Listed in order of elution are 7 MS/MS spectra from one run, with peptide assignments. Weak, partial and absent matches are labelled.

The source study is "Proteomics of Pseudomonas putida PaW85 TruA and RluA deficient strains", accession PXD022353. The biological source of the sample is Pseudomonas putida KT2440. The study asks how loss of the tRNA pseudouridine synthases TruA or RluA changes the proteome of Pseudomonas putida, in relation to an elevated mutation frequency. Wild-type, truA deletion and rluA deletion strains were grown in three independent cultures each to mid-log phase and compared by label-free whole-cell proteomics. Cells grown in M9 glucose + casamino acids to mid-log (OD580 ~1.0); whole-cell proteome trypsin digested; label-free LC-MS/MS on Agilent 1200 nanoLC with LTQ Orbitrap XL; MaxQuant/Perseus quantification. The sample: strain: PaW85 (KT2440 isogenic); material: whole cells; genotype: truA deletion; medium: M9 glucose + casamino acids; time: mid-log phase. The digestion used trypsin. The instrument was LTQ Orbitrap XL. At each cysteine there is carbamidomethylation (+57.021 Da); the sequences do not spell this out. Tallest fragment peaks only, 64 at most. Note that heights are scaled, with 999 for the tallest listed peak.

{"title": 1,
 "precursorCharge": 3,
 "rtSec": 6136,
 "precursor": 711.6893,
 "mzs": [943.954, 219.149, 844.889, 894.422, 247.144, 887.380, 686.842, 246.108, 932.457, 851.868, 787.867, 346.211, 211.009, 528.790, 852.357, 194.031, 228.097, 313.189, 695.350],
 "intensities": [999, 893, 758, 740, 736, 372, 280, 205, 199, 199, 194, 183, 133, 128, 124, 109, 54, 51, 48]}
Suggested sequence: FVVVNSDNSDSYLRQPHR
Match confidence: very likely
Molecular formula: C92H141N29O30; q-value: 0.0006; Observed mass: 2132.046 Da
Fragment matches: a2 (219.149); b2 (247.144); int VVN (313.189); b3 (346.211); y8(2+) (528.790); y11(2+) (686.842); y13(2+) (787.867); y14(2+) (844.889); y15(2+) (894.422); y16(2+) (943.954)

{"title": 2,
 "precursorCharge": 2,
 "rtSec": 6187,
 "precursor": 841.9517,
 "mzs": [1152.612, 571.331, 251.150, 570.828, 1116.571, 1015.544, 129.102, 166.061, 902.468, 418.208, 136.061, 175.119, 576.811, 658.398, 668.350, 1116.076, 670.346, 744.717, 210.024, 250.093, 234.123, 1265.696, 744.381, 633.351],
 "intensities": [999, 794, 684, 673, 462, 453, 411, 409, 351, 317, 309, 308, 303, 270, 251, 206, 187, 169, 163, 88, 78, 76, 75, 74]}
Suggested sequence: FGAAAIHIEDQVGAKR
Match confidence: very likely
Molecular formula: C74H119N23O22; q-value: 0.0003; Observed mass: 1681.889 Da
Fragment matches: y1 (175.119); int IH (251.150); b5 (418.208); y10(2+) (576.811); y11(2+) (633.351); y6 (658.398); b7 (668.350); y8 (902.468); y9 (1015.544); y10 (1152.612); y11 (1265.696)

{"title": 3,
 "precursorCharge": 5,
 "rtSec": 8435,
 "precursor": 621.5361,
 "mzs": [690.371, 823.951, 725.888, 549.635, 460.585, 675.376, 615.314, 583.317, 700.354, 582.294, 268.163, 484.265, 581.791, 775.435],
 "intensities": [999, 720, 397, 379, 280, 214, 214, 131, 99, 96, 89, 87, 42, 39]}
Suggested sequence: SLVSLFAGKDEPAAAPVAPAAEKPAAERSPR
Match confidence: toss-up
Observed mass: 3102.644 Da
Fragment matches: int APV (268.163); y13(3+) (460.585); y14(3+) (484.265); y16(3+) (549.635); y13(2+) (690.371); y14(2+) (725.888); b8 (775.435); y16(2+) (823.951)

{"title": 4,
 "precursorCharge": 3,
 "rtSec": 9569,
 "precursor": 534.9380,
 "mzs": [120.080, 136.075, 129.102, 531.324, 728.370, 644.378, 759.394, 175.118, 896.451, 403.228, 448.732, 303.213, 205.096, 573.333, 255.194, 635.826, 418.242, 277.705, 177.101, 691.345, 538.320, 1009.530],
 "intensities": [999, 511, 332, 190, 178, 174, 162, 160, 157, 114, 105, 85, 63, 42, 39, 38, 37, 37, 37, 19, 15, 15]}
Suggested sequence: FGQNFLHDAGIIDR
Match confidence: near certain
Molecular formula: C72H107N21O21; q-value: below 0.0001; Observed mass: 1601.792 Da
Fragment matches: imm(F) (120.080); y1 (175.118); a2 (177.101); b2 (205.096); y3 (403.228); y8(2+) (448.732); y5 (573.333); y11(2+) (635.826); y6 (644.378); y12-NH3(2+) (691.345); y13(2+) (728.370); y7 (759.394); y8 (896.451); y9 (1009.530)

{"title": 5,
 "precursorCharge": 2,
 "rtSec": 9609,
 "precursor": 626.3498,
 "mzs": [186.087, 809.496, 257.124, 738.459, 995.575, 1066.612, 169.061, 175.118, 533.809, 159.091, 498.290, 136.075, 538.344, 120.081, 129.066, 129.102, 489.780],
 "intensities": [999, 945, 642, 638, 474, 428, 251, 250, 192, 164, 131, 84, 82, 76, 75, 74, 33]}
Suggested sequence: GQAWALSHLLR
Match confidence: near certain
Molecular formula: C57H90N18O14; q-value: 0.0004; Observed mass: 1250.685 Da
Fragment matches: imm(W) (159.091); b2-NH3 (169.061); y1 (175.118); b2 (186.087); b3 (257.124); y8-NH3(2+) (489.780); y8(2+) (498.290); y9(2+) (533.809); y4 (538.344); y6 (738.459); y7 (809.496); y8 (995.575); y9 (1066.612)

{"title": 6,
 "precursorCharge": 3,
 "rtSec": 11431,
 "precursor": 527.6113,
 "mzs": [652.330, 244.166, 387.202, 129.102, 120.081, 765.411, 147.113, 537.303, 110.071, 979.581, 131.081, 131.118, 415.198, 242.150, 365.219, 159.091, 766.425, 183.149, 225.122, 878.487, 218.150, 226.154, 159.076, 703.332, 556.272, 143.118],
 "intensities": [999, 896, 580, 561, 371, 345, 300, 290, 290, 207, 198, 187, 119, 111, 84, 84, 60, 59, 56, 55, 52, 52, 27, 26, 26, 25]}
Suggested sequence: SAQSSIELLDATFAK
Match confidence: near certain
Molecular formula: C69H113N17O25; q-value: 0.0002; Observed mass: 1579.812 Da
Fragment matches: imm(F) (120.081); y1-H2O (129.102); a2 (131.081); y1 (147.113); b2 (159.076); y2 (218.150); y4-NH3(2+) (225.122); y3 (365.219); y5 (537.303); b6-H2O (556.272); y6 (652.330); b7 (703.332); y7 (765.411)

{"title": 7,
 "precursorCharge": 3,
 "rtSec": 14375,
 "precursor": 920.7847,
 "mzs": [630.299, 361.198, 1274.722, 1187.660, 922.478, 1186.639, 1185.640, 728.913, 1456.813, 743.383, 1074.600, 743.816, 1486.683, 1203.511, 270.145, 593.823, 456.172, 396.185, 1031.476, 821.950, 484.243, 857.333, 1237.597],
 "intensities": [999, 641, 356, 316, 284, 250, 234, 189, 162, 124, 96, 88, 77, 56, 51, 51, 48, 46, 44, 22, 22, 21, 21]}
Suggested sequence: SSLFALLRGELSPDAGDCQLPGDWR
Match confidence: very likely
Molecular formula: C120H186N34O39S; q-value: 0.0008; Observed mass: 2759.332 Da
Fragment matches: b3-H2O (270.145); y2 (361.198); int PDAGD (456.172); y5 (630.299); y6 (743.383); y13(2+) (743.816); y8 (1031.476); b10 (1074.600); b11 (1187.660); y10 (1203.511); b12 (1274.722)